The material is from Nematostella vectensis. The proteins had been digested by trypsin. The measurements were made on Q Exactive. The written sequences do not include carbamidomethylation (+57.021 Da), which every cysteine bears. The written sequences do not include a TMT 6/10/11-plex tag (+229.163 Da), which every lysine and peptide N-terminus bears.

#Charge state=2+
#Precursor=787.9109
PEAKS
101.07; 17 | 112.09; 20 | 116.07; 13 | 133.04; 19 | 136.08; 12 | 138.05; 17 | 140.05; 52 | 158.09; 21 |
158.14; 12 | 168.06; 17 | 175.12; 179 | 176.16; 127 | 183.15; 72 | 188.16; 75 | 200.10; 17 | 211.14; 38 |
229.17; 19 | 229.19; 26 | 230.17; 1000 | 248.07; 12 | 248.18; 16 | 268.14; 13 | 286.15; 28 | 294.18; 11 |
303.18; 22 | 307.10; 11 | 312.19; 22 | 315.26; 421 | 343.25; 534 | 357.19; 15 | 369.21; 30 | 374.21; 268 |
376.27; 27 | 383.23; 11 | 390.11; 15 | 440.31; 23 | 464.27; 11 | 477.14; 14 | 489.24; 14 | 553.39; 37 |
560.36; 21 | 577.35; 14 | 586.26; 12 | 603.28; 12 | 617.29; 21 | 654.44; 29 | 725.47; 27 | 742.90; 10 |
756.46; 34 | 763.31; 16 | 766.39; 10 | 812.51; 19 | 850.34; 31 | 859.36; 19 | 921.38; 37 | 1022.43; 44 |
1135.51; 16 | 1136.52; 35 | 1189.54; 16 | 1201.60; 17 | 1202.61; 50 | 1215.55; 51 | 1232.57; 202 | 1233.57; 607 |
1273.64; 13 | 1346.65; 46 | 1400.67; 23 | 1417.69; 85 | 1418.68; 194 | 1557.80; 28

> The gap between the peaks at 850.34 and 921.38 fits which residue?
A difference of 71.04 is observed; it matches alanine (A), residue mass 71.04.

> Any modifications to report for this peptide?
None to report.

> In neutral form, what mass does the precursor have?
1573.807 Da; that is (m/z − 1.00728) times 2.

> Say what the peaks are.
175.12 [y1+], 303.18 [y2+], 374.21 [y3+], 489.24 [y4+], 603.28 [y5+], 763.31 [y6+], 850.34 [y7+], 921.38 [y8+], 1022.43 [y9+], 1135.51 [y10+], 1232.57 [y11+], 343.25 [b1+], 440.31 [b2+], 553.39 [b3+], 654.44 [b4+], 725.47 [b5+], 812.51 [b6+], 1201.60 [b9+], 158.09 [y1-NH3+], 286.15 [y2-NH3+], 357.19 [y3-NH3+], 586.26 [y5-NH3+], 315.26 [a1+], 183.15 [int(PL-CO)], 200.10 [int(AQ)], 211.14 [int(PL)], 248.07 [int(SC)], 294.18 [int(PLT-H2O)], 312.19 [int(PLT)], 383.23 [int(PLTA)], 390.11 [int(CND)], 477.14 [int(SCND)], 101.07 [Imm-Q], 112.09 [Imm-R-NH3], 133.04 [Imm-C(cam)], 230.17 [intact tag]

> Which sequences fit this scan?
LPLTASCNDAQR - 0.99

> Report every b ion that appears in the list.
b1, b2, b3, b4, b5, b6 and b9.